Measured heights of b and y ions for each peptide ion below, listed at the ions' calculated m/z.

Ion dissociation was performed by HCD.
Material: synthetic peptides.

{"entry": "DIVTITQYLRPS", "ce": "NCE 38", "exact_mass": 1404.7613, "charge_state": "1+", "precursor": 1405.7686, "m_z": [203.103, 229.118, 328.187, 429.234, 472.288, 542.318, 643.366, 1203.673, 1290.742], "relInt": [26, 100, 67, 73, 12, 9, 15, 11, 29], "annotation": ["y2", "b2", "b3", "b4", "y4", "b5", "b6", "b10", "y11"]}

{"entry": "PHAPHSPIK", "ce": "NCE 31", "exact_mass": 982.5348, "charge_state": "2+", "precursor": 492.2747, "m_z": [147.113, 235.119, 306.156, 357.250, 362.680, 443.748, 581.341, 678.393, 749.430], "relInt": [30, 100, 8, 16, 6, 56, 5, 65, 66], "annotation": ["y1", "b2", "b3", "y3", "b7++", "y8++", "y5", "y6", "y7"]}

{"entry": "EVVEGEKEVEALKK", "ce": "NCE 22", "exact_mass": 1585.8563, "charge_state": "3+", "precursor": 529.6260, "m_z": [147.113, 229.118, 230.168, 275.208, 294.689, 328.187, 344.224, 388.292, 450.719, 457.229, 459.329, 472.792, 500.253, 537.314, 565.824, 588.372, 600.293, 630.346, 679.880, 687.440, 729.414, 900.431], "relInt": [6, 30, 2, 1, 4, 3, 6, 2, 2, 3, 9, 3, 2, 2, 47, 14, 2, 57, 100, 2, 3, 1], "annotation": ["y1", "b2", "y4++", "y2", "y5++", "b3", "y6++", "y3", "b8++", "b4", "y4", "y8++", "b9++", "y9++", "y10++", "y5", "b11++", "y11++", "y12++", "y6", "y13++", "b8"]}

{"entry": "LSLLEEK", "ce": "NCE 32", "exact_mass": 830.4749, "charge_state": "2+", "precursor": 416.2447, "m_z": [147.113, 201.123, 276.155, 314.207, 316.187, 405.198, 518.282, 631.366, 718.398], "relInt": [23, 43, 48, 13, 2, 30, 46, 54, 100], "annotation": ["y1", "b2", "y2", "b3", "y5++", "y3", "y4", "y5", "y6"]}

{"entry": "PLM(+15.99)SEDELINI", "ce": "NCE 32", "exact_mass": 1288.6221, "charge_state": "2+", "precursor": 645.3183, "m_z": [132.102, 211.144, 246.145, 358.180, 359.229, 445.212, 574.254, 689.281, 818.324, 931.408, 1044.492], "relInt": [17, 6, 64, 37, 6, 12, 24, 36, 100, 85, 10], "annotation": ["y1", "b2", "y2", "b3", "y3", "b4", "b5", "b6", "b7", "b8", "b9"]}

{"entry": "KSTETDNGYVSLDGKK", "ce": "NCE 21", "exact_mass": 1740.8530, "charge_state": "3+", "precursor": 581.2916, "m_z": [147.113, 216.134, 324.190, 332.229, 373.724, 417.185, 447.256, 455.256, 483.766, 498.717, 540.788, 548.251, 560.340, 647.372, 662.299, 705.823, 746.441, 763.870, 807.386, 833.364, 909.504, 996.427, 1095.495], "relInt": [12, 7, 21, 14, 39, 15, 15, 11, 18, 28, 26, 23, 15, 100, 17, 7, 84, 20, 87, 52, 7, 49, 8], "annotation": ["y1", "b2", "y6++", "y3", "y7++", "b8++", "y4", "y8++", "y9++", "b9++", "y10++", "b10++", "y5", "y6", "b6", "b13++", "y7", "y14++", "y15++", "b8", "y8", "b9", "b10"]}

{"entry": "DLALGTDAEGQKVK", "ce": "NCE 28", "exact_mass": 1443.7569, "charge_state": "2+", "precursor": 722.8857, "m_z": [147.113, 229.118, 246.181, 300.155, 374.276, 413.239, 437.735, 470.261, 488.259, 502.335, 516.770, 559.356, 571.309, 573.312, 608.830, 665.372, 686.336, 688.399, 757.373, 759.436, 874.463, 886.415, 975.511, 1032.532, 1071.495, 1145.616, 1199.590, 1216.653, 1298.659], "relInt": [7, 52, 5, 100, 6, 12, 1, 5, 3, 1, 15, 12, 3, 41, 45, 9, 2, 6, 1, 16, 17, 6, 18, 84, 1, 21, 1, 9, 3], "annotation": ["y1", "b2", "y2", "b3", "y3", "b4", "y8++", "b5", "y9++", "y4", "y10++", "y5", "b6", "y11++", "y12++", "y13++", "b7", "y6", "b8", "y7", "y8", "b9", "y9", "y10", "b11", "y11", "b12", "y12", "b13"]}

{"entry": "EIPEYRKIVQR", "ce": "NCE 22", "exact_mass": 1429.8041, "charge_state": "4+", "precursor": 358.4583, "m_z": [175.119, 201.627, 243.134, 303.178, 321.535, 364.549, 396.900, 402.246, 481.798, 515.330, 546.320, 594.846], "relInt": [1, 1, 1, 1, 2, 5, 100, 2, 6, 1, 9, 1], "annotation": ["y1", "y3++", "b2", "y2", "y7+++", "y8+++", "y9+++", "y3", "y7++", "y4", "y8++", "y9++"]}